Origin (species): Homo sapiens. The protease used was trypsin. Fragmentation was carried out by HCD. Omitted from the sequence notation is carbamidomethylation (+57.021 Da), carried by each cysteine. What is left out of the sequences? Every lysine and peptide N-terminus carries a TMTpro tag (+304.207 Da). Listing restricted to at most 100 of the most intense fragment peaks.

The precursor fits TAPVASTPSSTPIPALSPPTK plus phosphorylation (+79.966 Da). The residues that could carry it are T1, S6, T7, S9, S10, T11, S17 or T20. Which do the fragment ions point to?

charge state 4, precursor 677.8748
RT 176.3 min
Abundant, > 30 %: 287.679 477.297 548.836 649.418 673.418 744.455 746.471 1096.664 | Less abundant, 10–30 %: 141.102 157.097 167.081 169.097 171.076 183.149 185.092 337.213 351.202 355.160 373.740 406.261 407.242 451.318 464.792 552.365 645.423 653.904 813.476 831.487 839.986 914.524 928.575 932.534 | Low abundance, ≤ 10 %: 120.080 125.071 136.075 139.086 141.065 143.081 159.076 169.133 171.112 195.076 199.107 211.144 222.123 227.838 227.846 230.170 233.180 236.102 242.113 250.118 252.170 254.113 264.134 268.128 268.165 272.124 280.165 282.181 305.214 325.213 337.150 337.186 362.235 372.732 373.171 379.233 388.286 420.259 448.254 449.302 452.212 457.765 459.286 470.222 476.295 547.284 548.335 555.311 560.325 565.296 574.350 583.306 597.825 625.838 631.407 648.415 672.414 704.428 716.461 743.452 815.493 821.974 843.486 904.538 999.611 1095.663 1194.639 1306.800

site: S17 | peptide: TAPVASTPSSTPIPALS(+79.97)PPTK. Placement on S17 fits y4^2 at 373.740, y3 at 649.418 and y4 at 746.471; placement on T20 does not. Take y8^2 at 597.825 and y8 at 1194.639: this evidence fits S17 and not T11. Ion(s) y8^2 at 597.825 and y8 at 1194.639: match for S17, no match for S10.

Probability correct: 0.99
Ions assigned: 141.065 int(AS-18) | 141.102 int(AP-28) | 157.097 int(PS-28) | 159.076 int(AS) | 167.081 int(PS-18) | 169.097 int(AP) | 171.112 int(VA) | 183.149 int(PI-28) | 185.092 int(PS) | 199.107 int(TP) | 211.144 int(PI) | 254.113 int(PSS-18) | 268.165 int(APV) | 272.124 int(PSS) | 282.181 int(IPA) | 305.214 cleaved tag | 325.213 y3^2 | 373.171 int(STPS) | 373.740 y4^2 | 379.233 int(PIPA) | 406.261 b1 | 449.302 a2 | 451.318 y1 | 459.286 b2-18 | 464.792 y6-98^2 | 470.222 int(PSSTP) | 477.297 b2 | 548.836 y8-98^2 | 552.365 y2 | 574.350 b3 | 583.306 int(PSSTPI) | 597.825 y8^2 | 631.407 y3-18 | 645.423 a4 | 649.418 y3 | 653.904 y10-98^2 | 673.418 b4 | 704.428 y11-98^2 | 716.461 a5 | 744.455 b5 | 746.471 y4 | 813.476 b6-18 | 815.493 y5-98 | 831.487 b6 | 839.986 y14-98^2 | 904.538 a7 | 914.524 b7-18 | 928.575 y6-98 | 932.534 b7 | 999.611 y7-98 | 1096.664 y8-98 | 1194.639 y8 | 1306.800 y10-98